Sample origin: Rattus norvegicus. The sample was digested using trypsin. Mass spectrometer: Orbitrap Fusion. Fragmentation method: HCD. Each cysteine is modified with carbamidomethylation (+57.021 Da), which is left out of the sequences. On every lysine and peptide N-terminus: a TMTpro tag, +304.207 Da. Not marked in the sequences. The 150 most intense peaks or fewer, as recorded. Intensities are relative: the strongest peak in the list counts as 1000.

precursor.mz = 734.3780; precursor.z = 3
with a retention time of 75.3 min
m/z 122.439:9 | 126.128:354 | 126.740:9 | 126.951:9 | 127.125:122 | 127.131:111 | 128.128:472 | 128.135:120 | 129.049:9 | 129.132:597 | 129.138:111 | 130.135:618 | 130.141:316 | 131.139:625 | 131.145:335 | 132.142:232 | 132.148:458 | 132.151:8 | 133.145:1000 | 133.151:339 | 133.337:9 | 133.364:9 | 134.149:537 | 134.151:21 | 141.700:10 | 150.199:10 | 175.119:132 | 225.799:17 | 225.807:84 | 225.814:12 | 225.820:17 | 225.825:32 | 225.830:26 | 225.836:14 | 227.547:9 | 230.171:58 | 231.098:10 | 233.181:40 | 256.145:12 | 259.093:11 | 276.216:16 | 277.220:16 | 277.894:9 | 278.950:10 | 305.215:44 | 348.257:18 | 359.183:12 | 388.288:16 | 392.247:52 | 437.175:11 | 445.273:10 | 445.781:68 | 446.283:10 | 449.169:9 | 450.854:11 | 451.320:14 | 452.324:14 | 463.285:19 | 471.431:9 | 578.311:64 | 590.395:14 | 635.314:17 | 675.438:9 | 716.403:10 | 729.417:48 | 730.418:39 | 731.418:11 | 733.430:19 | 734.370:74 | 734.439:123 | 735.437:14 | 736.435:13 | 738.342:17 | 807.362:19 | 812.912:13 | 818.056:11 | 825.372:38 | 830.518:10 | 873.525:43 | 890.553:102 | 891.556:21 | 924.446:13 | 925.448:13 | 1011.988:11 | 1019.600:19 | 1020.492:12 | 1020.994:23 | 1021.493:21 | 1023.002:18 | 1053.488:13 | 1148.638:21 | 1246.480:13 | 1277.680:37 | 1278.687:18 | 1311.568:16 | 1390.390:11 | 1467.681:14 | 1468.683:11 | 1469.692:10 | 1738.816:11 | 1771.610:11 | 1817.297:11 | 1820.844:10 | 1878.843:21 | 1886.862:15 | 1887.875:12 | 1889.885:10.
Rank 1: SADCSVEEEPWKR
Est. probability: 0.99
Not ruled out: none found
PTMs: only the fixed ones
Calculated mass: 2200.1080 Da
Mass error: +1.9 ppm
Intensity explained: 86%
Cleavages seen: 10 of 12
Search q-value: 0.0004
Precursor neutral mass: 2200.112 Da
Marked peaks:
| m/z | ion |
|---|---|
| 126.128 | tag reporter |
| 127.125 | tag reporter |
| 127.131 | tag reporter |
| 128.128 | tag reporter |
| 128.135 | tag reporter |
| 129.132 | tag reporter |
| 129.138 | tag reporter |
| 130.135 | tag reporter |
| 130.141 | tag reporter |
| 131.139 | tag reporter |
| 131.145 | tag reporter |
| 132.142 | tag reporter |
| 132.148 | tag reporter |
| 132.151 | tag reporter |
| 133.145 | tag reporter |
| 133.151 | tag reporter |
| 134.149 | tag reporter |
| 134.151 | tag reporter |
| 175.119 | y1 |
| 231.098 | EE-CO internal |
| 259.093 | EE internal |
| 305.215 | cleaved tag |
| 392.247 | b1 |
| 445.273 | b2-H2O |
| 445.781 | y4++ |
| 446.283 | y4++ iso1 |
| 463.285 | b2 |
| 578.311 | b3 |
| 590.395 | y2-NH3 |
| 738.342 | b4 |
| 807.362 | b5-H2O |
| 825.372 | b5 |
| 873.525 | y4-NH3 |
| 890.553 | y4 |
| 891.556 | y4 iso1 |
| 924.446 | b6 |
| 925.448 | b6 iso1 |
| 1019.600 | y5 |
| 1053.488 | b7 |
| 1148.638 | y6 |
| 1277.680 | y7 |
| 1278.687 | y7 iso1 |
| 1311.568 | b9 |